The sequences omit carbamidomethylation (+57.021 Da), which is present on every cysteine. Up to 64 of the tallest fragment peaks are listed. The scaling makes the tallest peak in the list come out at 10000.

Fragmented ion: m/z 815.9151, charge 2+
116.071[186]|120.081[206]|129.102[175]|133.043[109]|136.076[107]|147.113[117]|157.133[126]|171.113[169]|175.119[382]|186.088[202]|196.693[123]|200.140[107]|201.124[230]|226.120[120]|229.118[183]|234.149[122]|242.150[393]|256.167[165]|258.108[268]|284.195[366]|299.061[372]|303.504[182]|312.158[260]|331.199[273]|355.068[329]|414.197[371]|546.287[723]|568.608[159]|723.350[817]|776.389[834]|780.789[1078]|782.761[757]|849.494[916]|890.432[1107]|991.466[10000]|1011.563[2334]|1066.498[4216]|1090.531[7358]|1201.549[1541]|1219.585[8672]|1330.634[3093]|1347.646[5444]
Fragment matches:
991.466 → y8
1219.585 → y10
1090.531 → y9
1347.646 → y11
1330.634 → y11-NH3
1201.549 → y10-H2O
890.432 → y7
776.389 → y6
546.287 → y4
242.150 → internal-IQ
175.119 → y1
284.195 → b3
258.108 → internal-QE
201.124 → internal-VT
229.118 → internal-EV
171.113 → b2
Top hit: GLIQEVTNTEELER, 0.99
PTMs: none
Theoretical neutral mass: 1629.8210 Da
Intensity explained: 75%
Backbone bonds with an ion: 9 of 13
Source protein: Tyrosine--tRNA ligase (CHLRE_13g606050v5, A8JAY5)
Residues the ladder does not order: G1-L2, T9-E10, E11-E13

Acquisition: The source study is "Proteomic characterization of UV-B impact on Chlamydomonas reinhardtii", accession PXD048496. The sample analysed here came from Chlamydomonas reinhardtii. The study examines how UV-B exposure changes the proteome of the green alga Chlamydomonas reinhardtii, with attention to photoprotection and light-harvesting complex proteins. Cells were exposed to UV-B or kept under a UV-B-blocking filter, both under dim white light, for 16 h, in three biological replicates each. Experimental condition: material: cells, membrane-enriched pellet; treatment: control (UV-B blocked); time: 16 h; medium: High Salt Medium. Protein digestion was performed with trypsin. Note that the instrument was Q Exactive HF.